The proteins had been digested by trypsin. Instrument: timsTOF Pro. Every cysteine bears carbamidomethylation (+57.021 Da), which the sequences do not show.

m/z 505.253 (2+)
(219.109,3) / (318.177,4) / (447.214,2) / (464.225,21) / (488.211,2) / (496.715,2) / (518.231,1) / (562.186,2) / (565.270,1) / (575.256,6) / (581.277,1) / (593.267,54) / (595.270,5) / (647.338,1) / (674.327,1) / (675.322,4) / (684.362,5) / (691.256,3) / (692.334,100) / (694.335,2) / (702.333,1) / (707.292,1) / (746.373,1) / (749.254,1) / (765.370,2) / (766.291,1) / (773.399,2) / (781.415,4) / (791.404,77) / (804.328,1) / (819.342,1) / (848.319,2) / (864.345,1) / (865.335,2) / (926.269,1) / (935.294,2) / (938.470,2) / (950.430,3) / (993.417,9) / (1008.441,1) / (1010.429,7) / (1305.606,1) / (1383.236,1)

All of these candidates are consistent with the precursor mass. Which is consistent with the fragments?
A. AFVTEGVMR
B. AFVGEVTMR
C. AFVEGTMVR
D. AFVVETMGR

Which one? D, AFVVETMGR. b and y ion matches: 5 for A, 5 for B, 5 for C and 8 for D.

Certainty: 0.99
Fragment ions: y4 = 464.225, y5 +E = 593.267, y6 +V = 692.334, y7 +V = 791.404, y8 +F = 938.470, b2 +AF = 219.109, b3 +V = 318.177, b6 +VET = 647.338, y5-H2O = 575.256, y6-H2O = 674.327, y7-H2O = 773.399